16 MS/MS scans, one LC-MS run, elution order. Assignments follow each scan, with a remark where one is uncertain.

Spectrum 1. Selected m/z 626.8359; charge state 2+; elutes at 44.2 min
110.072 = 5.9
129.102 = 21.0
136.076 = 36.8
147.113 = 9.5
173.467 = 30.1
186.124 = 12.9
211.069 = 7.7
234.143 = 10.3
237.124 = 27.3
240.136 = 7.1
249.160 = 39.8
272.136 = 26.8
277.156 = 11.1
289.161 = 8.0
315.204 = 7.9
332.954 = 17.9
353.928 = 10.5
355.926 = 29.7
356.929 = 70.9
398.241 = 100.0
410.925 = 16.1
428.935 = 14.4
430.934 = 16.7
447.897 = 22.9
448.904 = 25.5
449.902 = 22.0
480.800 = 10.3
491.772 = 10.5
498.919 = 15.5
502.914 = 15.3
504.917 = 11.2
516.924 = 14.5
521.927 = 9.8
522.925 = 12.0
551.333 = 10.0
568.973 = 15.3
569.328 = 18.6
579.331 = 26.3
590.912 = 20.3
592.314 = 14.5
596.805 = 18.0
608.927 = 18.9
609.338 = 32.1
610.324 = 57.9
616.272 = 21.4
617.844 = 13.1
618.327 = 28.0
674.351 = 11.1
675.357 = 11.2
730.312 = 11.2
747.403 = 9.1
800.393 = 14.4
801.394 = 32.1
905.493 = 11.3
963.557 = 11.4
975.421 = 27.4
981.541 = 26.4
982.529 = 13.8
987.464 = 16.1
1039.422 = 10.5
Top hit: N[Deamidated]RPPLPAGTNSK
Est. probability: 0.85
Marked peaks: 147.113 (y_1) | 234.143 (y_2) | 674.351 (y_7) | 981.541 (y_10) | 569.328 (y_11++) | 272.136 (b_2) | 579.331 (b_5) | 747.403 (b_7) | 905.493 (b_9) | 129.102 (y_1-H2O) | 551.333 (a_5) | 618.327 (precursor-NH3++)

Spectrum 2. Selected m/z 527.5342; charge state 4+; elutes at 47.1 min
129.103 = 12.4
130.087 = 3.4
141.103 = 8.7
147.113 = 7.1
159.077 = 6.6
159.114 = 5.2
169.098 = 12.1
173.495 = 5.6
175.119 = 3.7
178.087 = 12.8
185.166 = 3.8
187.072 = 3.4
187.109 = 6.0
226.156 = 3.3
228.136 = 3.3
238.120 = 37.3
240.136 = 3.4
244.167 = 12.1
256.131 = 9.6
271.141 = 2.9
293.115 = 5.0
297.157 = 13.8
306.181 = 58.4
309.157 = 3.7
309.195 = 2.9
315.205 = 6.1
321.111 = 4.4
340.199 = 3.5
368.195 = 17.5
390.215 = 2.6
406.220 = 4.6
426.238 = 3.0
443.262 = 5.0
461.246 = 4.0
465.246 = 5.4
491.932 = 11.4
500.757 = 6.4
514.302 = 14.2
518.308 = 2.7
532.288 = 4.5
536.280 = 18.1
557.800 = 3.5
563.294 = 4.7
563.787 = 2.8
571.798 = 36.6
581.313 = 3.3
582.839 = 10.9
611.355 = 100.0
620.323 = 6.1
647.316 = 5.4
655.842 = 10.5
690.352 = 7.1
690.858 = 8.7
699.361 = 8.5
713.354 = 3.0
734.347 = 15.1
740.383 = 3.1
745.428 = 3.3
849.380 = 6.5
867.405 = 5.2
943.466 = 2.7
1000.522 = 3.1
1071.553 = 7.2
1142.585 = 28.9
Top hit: AKDQTK[Carboxymethyl]AQAAAPASVPAQAPK
Est. probability: 0.55
Not ruled out: AK[Carboxymethyl]DQTKAQAAAPASVPAQAPK (prob. 0.15)
The site of the modification is ambiguous.
Marked peaks for the first candidate: 147.113 (y_1) | 244.167 (y_2) | 315.205 (y_3) | 443.262 (y_4) | 514.302 (y_5) | 611.355 (y_6) | 306.181 (y_6++) | 465.246 (b_8++) | 1000.522 (b_9) | 500.757 (b_9++) | 1071.553 (b_10) | 536.280 (b_10++) | 1142.585 (b_11) | 571.798 (b_11++) | 620.323 (b_12++) | 655.842 (b_13++) | 699.361 (b_14++) | 129.103 (y_1-H2O) | 130.087 (y_1-NH3) | 226.156 (y_2-H2O) | 426.238 (y_4-NH3) | 581.313 (y_13-NH3++) | 297.157 (b_3-H2O) | 713.354 (b_6-NH3) | 690.352 (b_14-H2O++) | 740.383 (b_15-NH3++) | 141.103 (internal AP-CO) | 159.077 (internal AS) | 159.114 (internal SV-CO) | 169.098 (internal AP) | 187.109 (internal SV) | 238.120 (internal PAS-H2O) | 240.136 (internal AAP) | 256.131 (internal PAS) | 271.141 (internal AQA) | 368.195 (internal PAQA) | 690.858 (b_14-H2O++ isotope)

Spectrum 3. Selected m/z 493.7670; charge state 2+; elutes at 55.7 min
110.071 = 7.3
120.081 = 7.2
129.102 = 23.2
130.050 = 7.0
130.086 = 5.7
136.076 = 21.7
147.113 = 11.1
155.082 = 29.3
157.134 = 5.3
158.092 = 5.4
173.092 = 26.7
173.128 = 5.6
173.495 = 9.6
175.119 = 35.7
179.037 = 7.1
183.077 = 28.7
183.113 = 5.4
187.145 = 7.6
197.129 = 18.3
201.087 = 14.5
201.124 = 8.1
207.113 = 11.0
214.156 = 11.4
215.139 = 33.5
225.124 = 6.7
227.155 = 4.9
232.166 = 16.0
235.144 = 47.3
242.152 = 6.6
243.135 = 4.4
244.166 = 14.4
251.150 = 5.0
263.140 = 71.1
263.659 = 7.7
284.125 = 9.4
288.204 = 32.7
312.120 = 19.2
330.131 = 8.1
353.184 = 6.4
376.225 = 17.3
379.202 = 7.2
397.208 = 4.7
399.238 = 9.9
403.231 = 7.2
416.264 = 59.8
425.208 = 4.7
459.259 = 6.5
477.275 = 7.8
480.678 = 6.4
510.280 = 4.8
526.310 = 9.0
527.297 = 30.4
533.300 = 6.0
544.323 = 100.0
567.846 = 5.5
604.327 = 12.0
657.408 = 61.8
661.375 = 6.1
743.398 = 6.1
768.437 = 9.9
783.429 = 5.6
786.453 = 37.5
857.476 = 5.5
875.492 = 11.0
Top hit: EAELQQLR
Est. probability: 0.90
Not ruled out: EAEIQQLR (prob. 0.05)
The I/L forms fit the peaks equally well.
Marked peaks for the first candidate: 175.119 (y_1) | 288.204 (y_2) | 416.264 (y_3) | 544.323 (y_4) | 657.408 (y_5) | 786.453 (y_6) | 201.087 (b_2) | 330.131 (b_3) | 158.092 (y_1-NH3) | 399.238 (y_3-NH3) | 526.310 (y_4-H2O) | 527.297 (y_4-NH3) | 768.437 (y_6-H2O) | 183.077 (b_2-H2O) | 312.120 (b_3-H2O) | 425.208 (b_4-H2O) | 173.092 (a_2) | 214.156 (internal LQ-CO) | 215.139 (internal EL-CO) | 225.124 (internal EL-H2O) | 242.152 (internal LQ) | 243.135 (internal EL)

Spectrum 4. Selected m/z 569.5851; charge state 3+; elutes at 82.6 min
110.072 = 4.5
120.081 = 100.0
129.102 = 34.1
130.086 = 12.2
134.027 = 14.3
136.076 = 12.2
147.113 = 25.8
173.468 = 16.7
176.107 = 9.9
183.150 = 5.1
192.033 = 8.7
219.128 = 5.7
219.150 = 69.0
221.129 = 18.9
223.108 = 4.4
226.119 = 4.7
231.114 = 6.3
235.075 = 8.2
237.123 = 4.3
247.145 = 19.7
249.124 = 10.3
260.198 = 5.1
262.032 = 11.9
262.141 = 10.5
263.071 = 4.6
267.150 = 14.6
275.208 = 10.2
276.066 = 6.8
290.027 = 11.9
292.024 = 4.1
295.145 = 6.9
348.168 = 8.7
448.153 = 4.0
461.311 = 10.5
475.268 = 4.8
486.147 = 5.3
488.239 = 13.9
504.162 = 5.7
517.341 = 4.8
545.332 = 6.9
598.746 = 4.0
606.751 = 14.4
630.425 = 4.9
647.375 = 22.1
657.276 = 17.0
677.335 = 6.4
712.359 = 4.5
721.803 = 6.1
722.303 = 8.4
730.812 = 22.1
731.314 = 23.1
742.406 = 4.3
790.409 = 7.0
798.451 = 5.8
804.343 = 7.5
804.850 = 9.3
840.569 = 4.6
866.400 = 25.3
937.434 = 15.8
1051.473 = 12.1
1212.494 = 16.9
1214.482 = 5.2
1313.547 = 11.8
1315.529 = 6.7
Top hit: unassigned

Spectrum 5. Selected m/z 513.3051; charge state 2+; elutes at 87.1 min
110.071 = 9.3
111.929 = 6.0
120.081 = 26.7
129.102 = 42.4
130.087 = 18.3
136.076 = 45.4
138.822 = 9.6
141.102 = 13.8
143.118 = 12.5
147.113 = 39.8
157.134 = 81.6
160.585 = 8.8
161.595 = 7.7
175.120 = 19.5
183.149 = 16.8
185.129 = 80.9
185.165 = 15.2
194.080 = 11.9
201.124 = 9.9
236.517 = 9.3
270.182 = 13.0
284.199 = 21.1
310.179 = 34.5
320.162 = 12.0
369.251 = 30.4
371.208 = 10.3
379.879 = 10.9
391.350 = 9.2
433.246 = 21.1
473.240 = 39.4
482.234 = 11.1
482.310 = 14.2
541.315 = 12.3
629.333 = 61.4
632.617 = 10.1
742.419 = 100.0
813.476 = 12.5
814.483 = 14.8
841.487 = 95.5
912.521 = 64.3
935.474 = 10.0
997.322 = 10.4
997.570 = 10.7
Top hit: LAVLK[Formyl]YYK
Est. probability: 0.90
Marked peaks: 147.113 (y_1) | 310.179 (y_2) | 473.240 (y_3) | 629.333 (y_4) | 742.419 (y_5) | 841.487 (y_6) | 912.521 (y_7) | 185.129 (b_2) | 284.199 (b_3) | 129.102 (y_1-H2O) | 130.087 (y_1-NH3) | 157.134 (a_2) | 270.182 (internal LK[Formyl]) | 320.162 (internal K[Formyl]Y) | 369.251 (internal VLK[Formyl]) | 433.246 (internal LK[Formyl]Y) | 136.076 (imm. Y)

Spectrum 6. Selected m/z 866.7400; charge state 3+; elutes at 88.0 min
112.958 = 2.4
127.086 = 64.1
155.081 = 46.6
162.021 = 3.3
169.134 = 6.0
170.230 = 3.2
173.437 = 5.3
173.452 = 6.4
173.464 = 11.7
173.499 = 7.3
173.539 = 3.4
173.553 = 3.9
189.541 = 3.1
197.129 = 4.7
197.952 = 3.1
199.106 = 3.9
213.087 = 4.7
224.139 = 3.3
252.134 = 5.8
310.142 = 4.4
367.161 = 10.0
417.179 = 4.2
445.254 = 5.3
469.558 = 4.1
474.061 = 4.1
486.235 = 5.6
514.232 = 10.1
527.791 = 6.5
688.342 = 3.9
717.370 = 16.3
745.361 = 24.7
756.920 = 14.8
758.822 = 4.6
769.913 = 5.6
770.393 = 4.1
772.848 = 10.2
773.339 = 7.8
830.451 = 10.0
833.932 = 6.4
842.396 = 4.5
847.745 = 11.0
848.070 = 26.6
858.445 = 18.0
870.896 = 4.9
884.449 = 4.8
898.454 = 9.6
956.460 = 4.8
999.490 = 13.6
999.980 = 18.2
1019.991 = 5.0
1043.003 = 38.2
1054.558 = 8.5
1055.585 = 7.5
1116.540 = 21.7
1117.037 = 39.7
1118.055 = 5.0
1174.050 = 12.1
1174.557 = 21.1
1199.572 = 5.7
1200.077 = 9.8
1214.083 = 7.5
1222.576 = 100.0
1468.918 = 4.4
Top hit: GPPDFSSDEEREPTPVLGS[Formyl]GAAAAGR
Est. probability: 0.40
Marked peaks: 445.254 (y_5) | 688.342 (y_8) | 745.361 (y_9) | 858.445 (y_10) | 1054.558 (y_12) | 527.791 (y_12++) | 833.932 (y_17++) | 898.454 (y_18++) | 999.490 (y_20++) | 1043.003 (y_21++) | 1116.540 (y_22++) | 1174.050 (y_23++) | 1222.576 (y_24++) | 155.081 (b_2) | 252.134 (b_3) | 367.161 (b_4) | 514.232 (b_5) | 870.896 (b_16++) | 127.086 (a_2) | 224.139 (a_3) | 486.235 (a_5) | 169.134 (internal PV-CO) | 197.129 (internal PV) | 213.087 (internal PD) | 310.142 (internal PPD) | 1117.037 (y_22++ isotope) | 1174.557 (y_23++ isotope)

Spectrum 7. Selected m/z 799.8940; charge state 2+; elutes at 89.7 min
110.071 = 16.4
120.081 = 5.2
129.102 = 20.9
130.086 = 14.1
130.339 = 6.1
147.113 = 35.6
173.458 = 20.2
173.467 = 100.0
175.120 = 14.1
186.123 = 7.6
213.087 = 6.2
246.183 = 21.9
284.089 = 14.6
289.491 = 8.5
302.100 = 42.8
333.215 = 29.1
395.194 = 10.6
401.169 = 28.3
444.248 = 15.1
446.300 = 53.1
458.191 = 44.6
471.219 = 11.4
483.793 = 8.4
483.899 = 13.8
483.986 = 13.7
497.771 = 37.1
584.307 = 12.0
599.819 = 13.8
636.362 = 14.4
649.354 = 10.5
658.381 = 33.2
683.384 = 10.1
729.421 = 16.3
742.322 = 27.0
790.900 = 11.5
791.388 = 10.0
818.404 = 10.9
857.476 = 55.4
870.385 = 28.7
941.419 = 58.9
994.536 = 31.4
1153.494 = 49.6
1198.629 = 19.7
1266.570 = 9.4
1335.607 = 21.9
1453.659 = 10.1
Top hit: [Formyl]-GSEVGFHGAAPDISVK
Est. probability: 0.80
Not ruled out: GS[Formyl]EVGFHGAAPDISVK (prob. 0.05)
The site of the modification is ambiguous.
Marked peaks for the first candidate: 147.113 (y_1) | 246.183 (y_2) | 333.215 (y_3) | 446.300 (y_4) | 658.381 (y_6) | 729.421 (y_7) | 857.476 (y_9) | 994.536 (y_10) | 497.771 (y_10++) | 1198.629 (y_12) | 599.819 (y_12++) | 649.354 (y_13++) | 302.100 (b_3) | 401.169 (b_4) | 458.191 (b_5) | 742.322 (b_7) | 870.385 (b_9) | 941.419 (b_10) | 471.219 (b_10++) | 1153.494 (b_12) | 1266.570 (b_13) | 129.102 (y_1-H2O) | 130.086 (y_1-NH3) | 284.089 (b_3-H2O) | 1335.607 (b_14-H2O) | 790.900 (precursor-H2O++) | 791.388 (precursor-NH3++) | 213.087 (internal PD) | 110.071 (imm. H) | 120.081 (imm. F)

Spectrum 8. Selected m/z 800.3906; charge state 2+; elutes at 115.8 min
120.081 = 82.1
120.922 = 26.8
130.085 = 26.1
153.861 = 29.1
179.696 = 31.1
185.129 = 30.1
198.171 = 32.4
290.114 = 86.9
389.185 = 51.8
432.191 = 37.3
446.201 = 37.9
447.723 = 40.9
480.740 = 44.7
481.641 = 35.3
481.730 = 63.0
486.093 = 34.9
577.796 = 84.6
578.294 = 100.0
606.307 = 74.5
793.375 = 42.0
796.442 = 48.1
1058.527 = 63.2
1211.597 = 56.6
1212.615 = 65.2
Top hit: [Formyl]-NFVGPPHFQVIC[Carboxymethyl]R
Est. probability: 0.35
Marked peaks: 480.740 (y_7++) | 577.796 (y_9++) | 1211.597 (y_10) | 606.307 (y_10++) | 290.114 (b_2) | 389.185 (b_3) | 446.201 (b_4) | 432.191 (y_3-NH3) | 120.081 (imm. F) | 578.294 (y_9++ isotope)

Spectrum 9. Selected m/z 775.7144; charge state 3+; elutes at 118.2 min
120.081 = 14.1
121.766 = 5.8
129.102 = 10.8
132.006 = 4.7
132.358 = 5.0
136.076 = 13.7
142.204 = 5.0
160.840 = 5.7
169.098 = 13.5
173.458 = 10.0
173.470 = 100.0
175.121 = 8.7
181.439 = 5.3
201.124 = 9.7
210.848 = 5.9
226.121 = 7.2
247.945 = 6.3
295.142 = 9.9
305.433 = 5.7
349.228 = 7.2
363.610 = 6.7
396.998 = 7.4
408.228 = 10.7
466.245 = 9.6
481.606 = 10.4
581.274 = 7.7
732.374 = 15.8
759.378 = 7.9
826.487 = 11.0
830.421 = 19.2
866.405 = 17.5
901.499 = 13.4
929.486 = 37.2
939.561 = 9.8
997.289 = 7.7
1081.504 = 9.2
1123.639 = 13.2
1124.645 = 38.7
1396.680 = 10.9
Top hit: [Formyl]-QRPYSVAVPAFSQGLDDYGAR
Est. probability: 0.30
Marked peaks: 175.121 (y_1) | 466.245 (y_4) | 581.274 (y_5) | 866.405 (y_8) | 1081.504 (y_10) | 1396.680 (y_13) | 759.378 (b_6) | 830.421 (b_7) | 929.486 (b_8) | 901.499 (a_8) | 120.081 (imm. F) | 136.076 (imm. Y)

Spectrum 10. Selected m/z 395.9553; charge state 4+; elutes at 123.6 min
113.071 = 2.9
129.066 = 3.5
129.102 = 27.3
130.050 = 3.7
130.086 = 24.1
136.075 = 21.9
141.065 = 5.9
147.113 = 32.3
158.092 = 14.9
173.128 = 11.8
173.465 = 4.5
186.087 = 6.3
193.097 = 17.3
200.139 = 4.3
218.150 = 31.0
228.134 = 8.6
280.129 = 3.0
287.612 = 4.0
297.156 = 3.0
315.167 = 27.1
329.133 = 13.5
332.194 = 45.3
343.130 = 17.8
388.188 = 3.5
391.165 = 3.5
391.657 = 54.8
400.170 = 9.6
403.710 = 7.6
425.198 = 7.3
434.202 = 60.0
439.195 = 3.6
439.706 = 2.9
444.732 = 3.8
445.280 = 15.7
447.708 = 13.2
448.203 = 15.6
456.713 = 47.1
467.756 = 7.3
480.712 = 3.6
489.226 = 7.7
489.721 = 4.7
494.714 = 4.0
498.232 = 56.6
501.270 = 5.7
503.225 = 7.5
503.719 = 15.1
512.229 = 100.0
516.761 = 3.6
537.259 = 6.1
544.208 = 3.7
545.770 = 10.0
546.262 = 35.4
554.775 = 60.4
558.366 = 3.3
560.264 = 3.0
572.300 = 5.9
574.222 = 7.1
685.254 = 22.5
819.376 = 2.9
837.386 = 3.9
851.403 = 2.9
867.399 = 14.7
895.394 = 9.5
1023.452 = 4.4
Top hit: GYSLPEPIQLLNAK + a calcium ion in place of two protons (+37.947 Da) (site open)
Est. probability: 0.90
Marked peaks: 147.113 (y_1) | 218.150 (y_2) | 332.194 (y_3) | 445.280 (y_4) | 558.366 (y_5) | 685.254 (b_6) | 895.394 (b_8) | 1023.452 (b_9) | 129.102 (y_1-H2O) | 130.086 (y_1-NH3) | 200.139 (y_2-H2O) | 315.167 (y_3-NH3) | 193.097 (a_2) | 280.129 (a_3) | 867.399 (a_8) | 136.075 (imm. Y)

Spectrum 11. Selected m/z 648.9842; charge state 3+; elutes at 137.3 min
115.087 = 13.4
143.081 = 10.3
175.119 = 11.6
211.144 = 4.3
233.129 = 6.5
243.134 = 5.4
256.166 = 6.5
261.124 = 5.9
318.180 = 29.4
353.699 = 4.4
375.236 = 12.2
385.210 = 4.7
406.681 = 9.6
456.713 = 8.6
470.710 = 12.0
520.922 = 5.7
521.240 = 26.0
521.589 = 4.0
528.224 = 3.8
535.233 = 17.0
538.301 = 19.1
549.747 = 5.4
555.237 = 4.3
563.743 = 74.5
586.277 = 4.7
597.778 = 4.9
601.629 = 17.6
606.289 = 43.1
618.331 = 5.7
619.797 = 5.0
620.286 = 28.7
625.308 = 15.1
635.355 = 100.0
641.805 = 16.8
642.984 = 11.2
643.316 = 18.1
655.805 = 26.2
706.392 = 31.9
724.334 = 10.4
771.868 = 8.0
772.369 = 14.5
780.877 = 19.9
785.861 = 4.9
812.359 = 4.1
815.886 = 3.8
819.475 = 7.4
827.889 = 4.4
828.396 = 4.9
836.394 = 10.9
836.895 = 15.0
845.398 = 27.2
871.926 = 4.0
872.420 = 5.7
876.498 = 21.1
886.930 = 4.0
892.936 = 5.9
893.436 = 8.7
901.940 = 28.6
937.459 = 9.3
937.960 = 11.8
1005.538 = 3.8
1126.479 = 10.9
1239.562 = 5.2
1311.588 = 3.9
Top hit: AALELFEQEGLAPYLSR + a calcium ion in place of two protons (+37.947 Da) (site open)
Est. probability: 0.90
Marked peaks: 175.119 (y_1) | 375.236 (y_3) | 538.301 (y_4) | 635.355 (y_5) | 318.180 (y_5++) | 706.392 (y_6) | 353.699 (y_6++) | 819.475 (y_7) | 876.498 (y_8) | 1005.538 (y_9) | 724.334 (y_12++) | 780.877 (y_13++) | 845.398 (y_14++) | 901.940 (y_15++) | 601.629 (y_15+++) | 937.459 (y_16++) | 625.308 (y_16+++) | 143.081 (b_2) | 256.166 (b_3) | 385.210 (b_4) | 812.359 (b_7) | 1126.479 (b_10) | 1239.562 (b_11) | 618.331 (y_5-NH3) | 771.868 (y_13-H2O++) | 772.369 (y_13-NH3++) | 836.394 (y_14-H2O++) | 892.936 (y_15-H2O++) | 115.087 (a_2) | 642.984 (precursor-H2O+++) | 643.316 (precursor-NH3+++) | 233.129 (internal PY-CO) | 243.134 (internal LE) | 261.124 (internal PY) | 836.895 (y_14-H2O++ isotope) | 893.436 (y_15-H2O++ isotope) | 937.960 (y_16++ isotope)

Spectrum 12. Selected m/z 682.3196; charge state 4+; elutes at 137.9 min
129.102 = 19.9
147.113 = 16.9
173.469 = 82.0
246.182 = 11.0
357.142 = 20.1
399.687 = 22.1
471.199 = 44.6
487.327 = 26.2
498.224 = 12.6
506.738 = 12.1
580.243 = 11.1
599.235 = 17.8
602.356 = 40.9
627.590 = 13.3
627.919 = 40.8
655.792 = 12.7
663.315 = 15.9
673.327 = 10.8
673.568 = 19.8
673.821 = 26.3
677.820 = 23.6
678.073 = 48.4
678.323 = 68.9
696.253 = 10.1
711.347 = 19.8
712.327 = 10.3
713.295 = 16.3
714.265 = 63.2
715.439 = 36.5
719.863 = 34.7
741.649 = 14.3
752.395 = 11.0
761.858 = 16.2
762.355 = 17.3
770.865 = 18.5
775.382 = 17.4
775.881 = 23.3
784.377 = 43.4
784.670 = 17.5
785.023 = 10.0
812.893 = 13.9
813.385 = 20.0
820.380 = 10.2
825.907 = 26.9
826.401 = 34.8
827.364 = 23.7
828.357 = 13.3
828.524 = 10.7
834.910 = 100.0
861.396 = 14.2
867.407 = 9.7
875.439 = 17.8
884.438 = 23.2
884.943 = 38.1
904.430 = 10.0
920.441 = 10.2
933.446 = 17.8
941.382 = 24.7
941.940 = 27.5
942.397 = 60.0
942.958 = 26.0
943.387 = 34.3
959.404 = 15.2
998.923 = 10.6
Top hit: QEDKDDLDVTELTNEDLLDQLVK with a calcium ion in place of two protons (+37.947 Da) (unlocalised)
Est. probability: 0.90
Marked peaks: 147.113 (y_1) | 246.182 (y_2) | 487.327 (y_4) | 602.356 (y_5) | 715.439 (y_6) | 828.524 (y_7) | 663.315 (y_11++) | 719.863 (y_12++) | 784.377 (y_13++) | 834.910 (y_14++) | 884.438 (y_15++) | 959.404 (b_8) | 129.102 (y_1-H2O) | 711.347 (y_12-NH3++) | 775.382 (y_13-H2O++) | 775.881 (y_13-NH3++) | 825.907 (y_14-H2O++) | 826.401 (y_14-NH3++) | 875.439 (y_15-H2O++) | 933.446 (y_16-NH3++) | 599.235 (b_5-NH3) | 714.265 (b_6-NH3) | 357.142 (b_6-H2O++) | 941.382 (b_8-H2O) | 471.199 (b_8-H2O++) | 677.820 (precursor-H2O++++) | 678.073 (precursor-NH3++++) | 678.323 (precursor-NH3++++ isotope) | 884.943 (y_15++ isotope)

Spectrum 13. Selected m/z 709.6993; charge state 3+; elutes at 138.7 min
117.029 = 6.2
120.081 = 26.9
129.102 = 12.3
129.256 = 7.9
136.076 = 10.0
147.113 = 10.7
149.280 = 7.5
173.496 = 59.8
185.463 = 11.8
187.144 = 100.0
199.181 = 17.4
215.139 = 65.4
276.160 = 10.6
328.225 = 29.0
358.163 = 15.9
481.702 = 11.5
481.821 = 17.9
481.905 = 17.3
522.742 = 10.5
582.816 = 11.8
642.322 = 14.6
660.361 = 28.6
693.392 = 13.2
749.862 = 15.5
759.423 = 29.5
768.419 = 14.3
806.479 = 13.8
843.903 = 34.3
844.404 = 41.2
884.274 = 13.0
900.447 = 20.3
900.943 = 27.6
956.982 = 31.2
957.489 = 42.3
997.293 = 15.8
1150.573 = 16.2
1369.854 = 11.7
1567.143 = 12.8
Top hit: TILLSTTDPADFAVAEALEK plus a sodium ion in place of a proton (+21.982 Da), site not determined
Est. probability: 0.40
Marked peaks: 147.113 (y_1) | 276.160 (y_2) | 660.361 (y_6) | 759.423 (y_7) | 749.862 (y_14++) | 843.903 (y_16++) | 900.447 (y_17++) | 956.982 (y_18++) | 215.139 (b_2) | 328.225 (b_3) | 1150.573 (b_11) | 129.102 (y_1-H2O) | 187.144 (a_2) | 120.081 (imm. F) | 844.404 (y_16++ isotope) | 900.943 (y_17++ isotope) | 957.489 (y_18++ isotope)

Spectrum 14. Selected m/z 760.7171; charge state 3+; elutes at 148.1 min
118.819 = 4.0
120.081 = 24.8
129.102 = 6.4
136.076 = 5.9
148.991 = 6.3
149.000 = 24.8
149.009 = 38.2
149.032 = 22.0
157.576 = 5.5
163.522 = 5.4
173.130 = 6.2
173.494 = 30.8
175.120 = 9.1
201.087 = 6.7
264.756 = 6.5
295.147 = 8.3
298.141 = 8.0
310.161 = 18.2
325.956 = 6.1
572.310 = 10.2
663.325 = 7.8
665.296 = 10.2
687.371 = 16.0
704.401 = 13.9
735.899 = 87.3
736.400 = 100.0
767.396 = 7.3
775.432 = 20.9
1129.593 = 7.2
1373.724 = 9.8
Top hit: ESVFFAEPPFK[Biotin]AEISSIR
Est. probability: 0.40
Marked peaks: 175.120 (y_1) | 704.401 (y_6) | 775.432 (y_7) | 1129.593 (y_8) | 1373.724 (y_10) | 687.371 (y_10++) | 735.899 (y_11++) | 298.141 (b_3-H2O) | 663.325 (b_6-H2O) | 767.396 (internal PPFK[Biotin]A) | 120.081 (imm. F) | 736.400 (y_11++ isotope)

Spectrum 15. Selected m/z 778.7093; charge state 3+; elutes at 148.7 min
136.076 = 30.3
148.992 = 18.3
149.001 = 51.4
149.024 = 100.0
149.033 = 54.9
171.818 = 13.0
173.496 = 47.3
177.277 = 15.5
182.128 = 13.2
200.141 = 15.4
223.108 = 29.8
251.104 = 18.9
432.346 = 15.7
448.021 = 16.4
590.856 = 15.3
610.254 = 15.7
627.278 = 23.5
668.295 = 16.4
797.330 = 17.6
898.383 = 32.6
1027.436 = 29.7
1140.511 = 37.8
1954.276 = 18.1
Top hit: SYYNVVLQNILETENEYS[Formyl]K
Est. probability: 0.35
Marked peaks: 668.295 (y_5) | 797.330 (y_6) | 898.383 (y_7) | 1027.436 (y_8) | 1140.511 (y_9) | 251.104 (b_2) | 627.278 (b_5) | 610.254 (b_5-NH3) | 223.108 (a_2) | 136.076 (imm. Y)

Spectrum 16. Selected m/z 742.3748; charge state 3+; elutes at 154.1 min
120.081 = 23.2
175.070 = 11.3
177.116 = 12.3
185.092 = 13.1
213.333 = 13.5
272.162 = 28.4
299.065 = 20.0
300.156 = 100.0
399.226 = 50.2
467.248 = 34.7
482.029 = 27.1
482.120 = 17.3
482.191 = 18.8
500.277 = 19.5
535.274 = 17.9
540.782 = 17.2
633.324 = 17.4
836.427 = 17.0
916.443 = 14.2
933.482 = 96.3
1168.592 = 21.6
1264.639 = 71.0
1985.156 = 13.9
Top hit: [Formyl]-SALVTSSSSLPSFPSTLSWSR
Est. probability: 0.40
Marked peaks: 535.274 (y_4) | 836.427 (y_7) | 933.482 (y_8) | 467.248 (y_8++) | 540.782 (y_9++) | 1264.639 (y_11) | 300.156 (b_3) | 399.226 (b_4) | 500.277 (b_5) | 916.443 (y_8-NH3) | 272.162 (a_3) | 185.092 (internal PS) | 120.081 (imm. F)

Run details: Organism: Homo sapiens. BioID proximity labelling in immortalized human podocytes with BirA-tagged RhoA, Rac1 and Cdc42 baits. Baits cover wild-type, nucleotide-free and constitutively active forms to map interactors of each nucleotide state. Doxycycline-induced BirA-Rho GTPase, 50 uM biotin 16 h, RIPA lysis, streptavidin pulldown, gel stacking band, trypsin digestion, nanoLC 3 h gradient, Orbitrap Fusion HCD, Mascot search. Sample conditions: material: immortalized podocytes, streptavidin pulldown; treatment: BioID bait Rac1; genotype: nucleotide-free mutant. Digestion protease: trypsin. Source instrument: Orbitrap Fusion.